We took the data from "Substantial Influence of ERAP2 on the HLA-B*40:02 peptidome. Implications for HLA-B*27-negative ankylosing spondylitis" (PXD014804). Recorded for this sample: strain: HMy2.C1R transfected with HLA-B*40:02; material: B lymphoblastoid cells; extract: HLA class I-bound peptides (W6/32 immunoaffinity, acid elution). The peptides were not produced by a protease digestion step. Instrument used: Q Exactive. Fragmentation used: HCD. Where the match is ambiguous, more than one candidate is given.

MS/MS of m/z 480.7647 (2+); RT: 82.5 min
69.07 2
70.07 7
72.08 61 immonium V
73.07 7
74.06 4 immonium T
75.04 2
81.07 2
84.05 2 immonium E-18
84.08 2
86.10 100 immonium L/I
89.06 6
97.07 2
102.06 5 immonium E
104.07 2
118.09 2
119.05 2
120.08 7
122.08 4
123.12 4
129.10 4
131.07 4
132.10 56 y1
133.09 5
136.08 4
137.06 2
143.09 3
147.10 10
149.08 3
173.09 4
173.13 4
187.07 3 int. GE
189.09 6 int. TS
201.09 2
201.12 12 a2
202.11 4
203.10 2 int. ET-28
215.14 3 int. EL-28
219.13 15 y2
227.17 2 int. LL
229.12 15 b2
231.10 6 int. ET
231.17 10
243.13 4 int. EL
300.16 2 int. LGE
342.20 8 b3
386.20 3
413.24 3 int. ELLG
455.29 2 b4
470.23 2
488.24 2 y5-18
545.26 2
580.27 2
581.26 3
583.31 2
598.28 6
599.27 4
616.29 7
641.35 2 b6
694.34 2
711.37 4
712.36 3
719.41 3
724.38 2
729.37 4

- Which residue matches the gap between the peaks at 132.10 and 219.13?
  That is a gap of 87.03, so it matches serine (S) (residue mass 87.03).

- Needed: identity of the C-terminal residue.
  It is leucine or isoleucine (L/I).

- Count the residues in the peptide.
  Peptide length = 9 residues.

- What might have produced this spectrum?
  VELLGETSI - confident, 99%

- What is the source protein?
  DNA damage-binding protein 1 (DDB1, Q16531), residues 302 to 310.